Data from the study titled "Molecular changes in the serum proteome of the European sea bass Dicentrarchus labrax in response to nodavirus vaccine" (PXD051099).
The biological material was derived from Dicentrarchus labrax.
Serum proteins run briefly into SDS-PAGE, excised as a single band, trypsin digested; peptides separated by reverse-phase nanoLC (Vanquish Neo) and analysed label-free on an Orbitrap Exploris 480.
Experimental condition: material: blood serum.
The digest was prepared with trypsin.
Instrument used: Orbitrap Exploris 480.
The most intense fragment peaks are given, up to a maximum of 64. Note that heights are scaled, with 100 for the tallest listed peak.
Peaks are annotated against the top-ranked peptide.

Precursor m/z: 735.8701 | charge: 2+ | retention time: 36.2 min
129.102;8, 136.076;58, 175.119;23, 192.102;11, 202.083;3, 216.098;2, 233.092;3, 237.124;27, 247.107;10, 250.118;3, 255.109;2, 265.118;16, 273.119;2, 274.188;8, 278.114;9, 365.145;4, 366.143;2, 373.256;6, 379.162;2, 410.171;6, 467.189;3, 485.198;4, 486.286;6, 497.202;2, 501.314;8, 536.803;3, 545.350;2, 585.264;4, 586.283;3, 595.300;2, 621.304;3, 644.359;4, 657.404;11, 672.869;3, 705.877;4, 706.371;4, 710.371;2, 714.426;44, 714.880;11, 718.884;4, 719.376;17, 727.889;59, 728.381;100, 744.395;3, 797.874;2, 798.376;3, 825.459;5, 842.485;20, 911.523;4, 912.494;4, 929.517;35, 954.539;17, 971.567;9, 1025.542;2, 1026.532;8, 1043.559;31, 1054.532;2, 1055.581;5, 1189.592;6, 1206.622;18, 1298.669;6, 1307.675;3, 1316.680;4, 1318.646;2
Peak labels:
mz,ion
136.076,Y immonium
714.426,y7
929.517,y9
1043.559,y10
237.124,a2
175.119,y1
842.485,y8
1206.622,y11
265.118,b2
657.404,y6
247.107,b2-H2O
278.114,int YN
501.314,y4
274.188,y2
1026.532,y10-NH3
1189.592,y11-NH3
410.171,b3-H2O
373.256,y3
825.459,y8-NH3
365.145,int YNS
912.494,y9-NH3
1307.675,y12
250.118,int YN-CO
202.083,int NS
595.300,y11-NH3++
379.162,int TYN
216.098,int SQ
1025.542,y10-H2O
273.119,int SQG
255.109,int SQG-H2O
Top candidate: YTYNSQGGVQVVR
Probability: 99%
Could also be: n/a
PTMs: none
Precursor error: -0.4 ppm
Bond coverage: 11 of 12